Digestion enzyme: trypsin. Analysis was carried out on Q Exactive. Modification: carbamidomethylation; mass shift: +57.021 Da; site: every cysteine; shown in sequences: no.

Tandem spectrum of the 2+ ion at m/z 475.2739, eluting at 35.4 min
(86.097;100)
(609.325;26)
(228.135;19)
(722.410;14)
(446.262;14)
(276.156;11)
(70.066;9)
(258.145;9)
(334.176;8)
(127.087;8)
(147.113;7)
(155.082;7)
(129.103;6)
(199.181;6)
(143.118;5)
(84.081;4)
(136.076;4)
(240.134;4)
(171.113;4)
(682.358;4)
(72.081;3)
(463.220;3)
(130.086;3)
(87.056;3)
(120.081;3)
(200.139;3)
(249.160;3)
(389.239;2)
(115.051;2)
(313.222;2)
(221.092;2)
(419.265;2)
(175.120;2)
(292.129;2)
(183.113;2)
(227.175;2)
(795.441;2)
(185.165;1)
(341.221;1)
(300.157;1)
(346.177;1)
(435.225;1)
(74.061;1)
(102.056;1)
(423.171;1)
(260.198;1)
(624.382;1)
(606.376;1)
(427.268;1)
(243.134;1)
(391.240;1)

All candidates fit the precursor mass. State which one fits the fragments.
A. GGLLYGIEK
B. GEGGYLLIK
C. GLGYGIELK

Choose A, GGLLYGIEK.

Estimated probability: 0.99
Peak annotations: 147.113 = y1, 276.156 = y2, 389.239 = y3, 446.262 = y4, 609.325 = y5, 722.410 = y6, 115.051 = b2, 228.135 = b3, 341.221 = b4, 129.103 = y1-H2O, 130.086 = y1-NH3, 258.145 = y2-H2O, 87.056 = a2, 200.139 = a3, 313.222 = a4, 143.118 = internal-GL-CO, 171.113 = internal-GL, 199.181 = internal-LL-CO, 221.092 = internal-YG, 227.175 = internal-LL, 243.134 = internal-IE, 300.157 = internal-GIE, 334.176 = internal-LYG, 463.220 = internal-YGIE, 84.081 = imm K-NH3, 86.097 = imm L/I, 102.056 = imm E, 136.076 = imm Y